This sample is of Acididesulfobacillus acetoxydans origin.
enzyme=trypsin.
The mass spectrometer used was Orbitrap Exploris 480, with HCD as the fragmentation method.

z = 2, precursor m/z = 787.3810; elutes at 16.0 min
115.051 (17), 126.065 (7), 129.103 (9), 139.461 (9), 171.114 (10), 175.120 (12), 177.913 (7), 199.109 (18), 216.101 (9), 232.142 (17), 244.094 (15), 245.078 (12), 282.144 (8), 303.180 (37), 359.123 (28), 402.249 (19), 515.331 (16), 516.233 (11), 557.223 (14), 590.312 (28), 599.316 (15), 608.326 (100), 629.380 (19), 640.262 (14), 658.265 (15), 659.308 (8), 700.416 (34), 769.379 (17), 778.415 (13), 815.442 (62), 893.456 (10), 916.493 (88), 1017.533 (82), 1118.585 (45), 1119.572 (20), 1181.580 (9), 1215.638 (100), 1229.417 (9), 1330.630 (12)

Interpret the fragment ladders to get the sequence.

The precursor at m/z 787.3810, charge 2+, has a neutral mass of 1572.747 Da.

y ladder, starting at 19.018 for water plus a proton, read from the C-terminus:
y1 175.120: +156.102 = R
y2 232.142: +57.022 = G
y3 303.180: +71.038 = A
y4 402.249: +99.069 = V
y5 515.331: +113.082 = L/I
y6 629.380: +114.049 = N
y7 700.416: +71.036 = A
y8 815.442: +115.026 = D
y9 916.493: +101.051 = T
y10 1017.533: +101.040 = T
y11 1118.585: +101.052 = T
y12 1215.638: +97.053 = P
Gap from the last y ion to MH+: 358.12 = a gap of unknown composition

b series | from N-terminus | start H+ (1.007):
b(n) 115.051: +114.044 = perhaps N, or G + G
b(n) 244.094: +129.043 = E
b(n) 359.123: +115.029 = D
b(n) 557.223: +198.100 = possibly P + T
b(n) 658.265: +101.042 = T

Partial sequence: <gap 114.044>EDPTTTDANLVAGR. Any L could be I.

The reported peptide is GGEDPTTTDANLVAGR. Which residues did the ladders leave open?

114.044 = GG (calculated 114.043)
Peptide mass: 1572.738 Da (calculated).

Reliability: 0.99
Assigned peaks:
175.120 y1
232.142 y2
303.180 y3
402.249 y4
515.331 y5
629.380 y6
700.416 y7
815.442 y8
916.493 y9
1017.533 y10
1118.585 y11
1215.638 y12
608.326 y12^2
115.051 b2
244.094 b3
359.123 b4
557.223 b6
658.265 b7
599.316 y12-H2O^2
640.262 b7-H2O
216.101 a3
171.114 internal VA
199.109 internal PT
245.078 internal ED
516.233 internal PTTTD